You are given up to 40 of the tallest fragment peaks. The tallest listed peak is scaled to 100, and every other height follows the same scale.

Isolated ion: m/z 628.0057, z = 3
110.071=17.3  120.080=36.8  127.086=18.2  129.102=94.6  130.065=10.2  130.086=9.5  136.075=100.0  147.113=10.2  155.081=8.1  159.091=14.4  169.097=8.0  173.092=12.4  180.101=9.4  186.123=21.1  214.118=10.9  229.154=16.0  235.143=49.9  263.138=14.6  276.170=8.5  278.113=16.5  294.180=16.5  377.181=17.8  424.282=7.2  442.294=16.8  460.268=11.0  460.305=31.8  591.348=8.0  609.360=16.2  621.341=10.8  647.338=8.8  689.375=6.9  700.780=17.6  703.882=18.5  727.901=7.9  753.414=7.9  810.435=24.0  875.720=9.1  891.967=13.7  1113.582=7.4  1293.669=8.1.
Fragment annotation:
y2: 294.180
y10: 1293.669
y10++: 647.338
y11++: 703.882
y12++: 753.414
y13++: 810.435
y14++: 891.967
b2: 263.138
b3: 377.181
y2-H2O: 276.170
y9-NH3: 1113.582
a2: 235.143
internal-GK: 186.123
internal-NV: 214.118
internal-YN: 278.113
Imm-F: 120.080
Imm-Y: 136.075
Assignment: VYNVLYYRNGKAFKF (strong, 90%)
Precursor mass error: +0.8 ppm | Backbone bonds with an ion: 6 of 14 | Residues the ladder does not order: Y6-F13, K14-F15

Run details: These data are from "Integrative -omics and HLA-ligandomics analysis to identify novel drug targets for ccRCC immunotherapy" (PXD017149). Organism: Homo sapiens. Digestion protocol: none (no protease). Fragment spectra were generated by HCD and measured on LTQ Orbitrap.